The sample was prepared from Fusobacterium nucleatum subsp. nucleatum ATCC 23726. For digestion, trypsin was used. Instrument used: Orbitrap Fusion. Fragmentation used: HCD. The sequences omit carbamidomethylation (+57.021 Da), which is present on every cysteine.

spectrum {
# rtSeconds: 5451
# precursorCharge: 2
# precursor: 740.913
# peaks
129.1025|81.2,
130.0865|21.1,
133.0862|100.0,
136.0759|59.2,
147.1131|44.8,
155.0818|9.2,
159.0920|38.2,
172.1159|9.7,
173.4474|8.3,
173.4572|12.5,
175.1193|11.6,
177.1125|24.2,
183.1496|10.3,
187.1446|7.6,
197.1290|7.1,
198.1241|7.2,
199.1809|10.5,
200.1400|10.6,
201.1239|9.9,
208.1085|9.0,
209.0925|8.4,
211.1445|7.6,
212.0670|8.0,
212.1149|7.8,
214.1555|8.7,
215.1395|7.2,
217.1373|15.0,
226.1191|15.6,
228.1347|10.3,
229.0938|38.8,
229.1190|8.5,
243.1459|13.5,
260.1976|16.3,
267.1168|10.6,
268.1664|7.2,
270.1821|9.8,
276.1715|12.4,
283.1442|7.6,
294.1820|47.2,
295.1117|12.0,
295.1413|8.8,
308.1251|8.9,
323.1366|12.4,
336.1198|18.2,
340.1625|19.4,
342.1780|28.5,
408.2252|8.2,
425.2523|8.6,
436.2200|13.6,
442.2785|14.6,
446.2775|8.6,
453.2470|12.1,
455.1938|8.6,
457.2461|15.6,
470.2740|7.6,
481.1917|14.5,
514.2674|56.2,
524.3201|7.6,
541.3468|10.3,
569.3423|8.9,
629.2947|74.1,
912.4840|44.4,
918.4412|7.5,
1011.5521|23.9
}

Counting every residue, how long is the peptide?
Peptide length = 13 residues.

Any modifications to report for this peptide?
No, there is none to report.

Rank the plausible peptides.
* KNNLVGLLDGYFK (prob. 99%)

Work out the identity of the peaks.
y1-H2O 129.10, y1-NH3 130.09, Imm-Y 136.08, y1 147.11, b2-NH3 226.12, b2 243.15, LVG internal 270.18, y2-H2O 276.17, y2 294.18, DGY internal 336.12, b3-NH3 340.16, NNL internal 342.18, a4 442.28, b4-NH3 453.25, y3 457.25, b4 470.27, y4 514.27, a5 541.35, b5 569.34, y5 629.29, y8 912.48, y9 1011.55

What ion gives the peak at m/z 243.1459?
m/z 243.1459 represents b2, namely the first 2 residues (KN), charge 1+.